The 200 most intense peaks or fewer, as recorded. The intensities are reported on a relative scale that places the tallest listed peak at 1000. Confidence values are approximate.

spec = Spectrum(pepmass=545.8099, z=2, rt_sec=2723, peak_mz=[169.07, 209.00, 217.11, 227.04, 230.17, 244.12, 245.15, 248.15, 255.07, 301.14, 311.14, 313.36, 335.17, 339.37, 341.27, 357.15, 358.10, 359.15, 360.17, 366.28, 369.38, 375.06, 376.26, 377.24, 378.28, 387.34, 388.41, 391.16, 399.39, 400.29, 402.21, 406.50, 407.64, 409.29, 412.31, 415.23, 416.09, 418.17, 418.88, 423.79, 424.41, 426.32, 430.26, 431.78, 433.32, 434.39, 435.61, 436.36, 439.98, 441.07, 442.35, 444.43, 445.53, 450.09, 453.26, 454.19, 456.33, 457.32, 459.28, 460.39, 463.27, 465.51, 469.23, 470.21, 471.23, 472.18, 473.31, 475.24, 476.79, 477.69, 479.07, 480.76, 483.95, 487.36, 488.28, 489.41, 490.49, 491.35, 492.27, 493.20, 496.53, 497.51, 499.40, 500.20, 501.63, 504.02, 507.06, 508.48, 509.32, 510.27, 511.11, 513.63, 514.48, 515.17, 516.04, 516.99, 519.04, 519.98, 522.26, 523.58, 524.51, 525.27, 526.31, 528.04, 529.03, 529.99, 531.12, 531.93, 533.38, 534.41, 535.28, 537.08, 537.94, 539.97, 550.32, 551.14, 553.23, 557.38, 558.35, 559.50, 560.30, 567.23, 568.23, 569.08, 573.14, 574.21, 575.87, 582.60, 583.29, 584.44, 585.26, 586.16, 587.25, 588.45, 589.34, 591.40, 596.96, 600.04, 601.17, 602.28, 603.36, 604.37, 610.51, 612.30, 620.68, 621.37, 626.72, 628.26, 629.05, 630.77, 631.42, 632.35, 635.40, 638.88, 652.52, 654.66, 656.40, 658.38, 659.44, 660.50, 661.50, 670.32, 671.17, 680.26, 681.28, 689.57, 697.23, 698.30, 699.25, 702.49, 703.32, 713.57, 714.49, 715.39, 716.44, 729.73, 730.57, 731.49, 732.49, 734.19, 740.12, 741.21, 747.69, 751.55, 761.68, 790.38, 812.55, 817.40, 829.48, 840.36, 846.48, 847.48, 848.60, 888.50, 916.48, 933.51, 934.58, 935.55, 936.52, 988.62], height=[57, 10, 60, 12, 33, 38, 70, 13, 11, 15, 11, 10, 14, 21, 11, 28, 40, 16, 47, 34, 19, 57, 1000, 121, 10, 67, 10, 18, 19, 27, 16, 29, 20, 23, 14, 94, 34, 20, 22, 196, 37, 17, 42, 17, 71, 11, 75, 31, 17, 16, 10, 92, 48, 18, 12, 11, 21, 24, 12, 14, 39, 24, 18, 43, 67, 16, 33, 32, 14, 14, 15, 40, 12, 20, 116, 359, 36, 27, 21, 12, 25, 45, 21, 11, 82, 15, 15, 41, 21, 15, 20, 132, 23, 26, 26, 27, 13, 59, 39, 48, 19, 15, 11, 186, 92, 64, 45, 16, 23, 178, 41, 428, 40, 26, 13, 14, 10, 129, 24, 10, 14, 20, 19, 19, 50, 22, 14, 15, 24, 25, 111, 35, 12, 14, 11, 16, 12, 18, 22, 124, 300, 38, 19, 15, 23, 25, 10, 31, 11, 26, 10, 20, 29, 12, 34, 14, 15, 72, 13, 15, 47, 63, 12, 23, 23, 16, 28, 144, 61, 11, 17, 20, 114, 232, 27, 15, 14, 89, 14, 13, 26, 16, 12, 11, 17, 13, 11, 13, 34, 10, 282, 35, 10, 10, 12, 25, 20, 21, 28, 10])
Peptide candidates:
1. LMDQNLK[TMT6plex] [high]
PTMs: a TMT 6/10/11-plex tag on K7
Precursor error: -0.3 ppm
Explained intensity: 47%
Bond coverage: 5 of 6
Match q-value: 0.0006
Fragment assignments: 217.11 = a2; 245.15 = b2; 360.17 = b3; 376.26 = y1; 377.24 = y1 iso1; 423.79 = y5^2; 470.21 = b4-H2O; 471.23 = b4-NH3; 472.18 = b4-NH3 iso1; 488.28 = b4; 489.41 = y2; 490.49 = y2 iso1; 537.08 = p-H2O^2; 585.26 = b5-NH3; 586.16 = b5-NH3 iso1; 602.28 = b5; 603.36 = y3; 604.37 = y3 iso1; 698.30 = b6-NH3; 699.25 = b6-NH3 iso1; 714.49 = y4-NH3; 715.39 = b6; 716.44 = b6 iso1; 731.49 = y4; 732.49 = y4 iso1; 829.48 = y5-NH3; 846.48 = y5; 847.48 = y5 iso1

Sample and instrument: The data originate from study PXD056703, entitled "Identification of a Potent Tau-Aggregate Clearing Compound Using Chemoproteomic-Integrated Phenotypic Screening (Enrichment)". Sample origin: Homo sapiens. Live SH-SY5Y cells treated with probe (5 µM) ± competitor (25 µM) 30 min; lysis, CuAAC click to biotin-azide, MeOH/CHCl3 precipitation, reduction/alkylation, streptavidin enrichment, on-bead trypsin digestion, TMT labelling, fractionation; Orbitrap Fusion Lumos. Sample conditions: strain: SH-SY5Y; material: cell lysate; extract: streptavidin enrichment of probe-labelled proteins. Proteins were digested with trypsin. Fragmentation: CID; instrument: Orbitrap Fusion Lumos. Expect fragment mass errors of up to 0.5 m/z.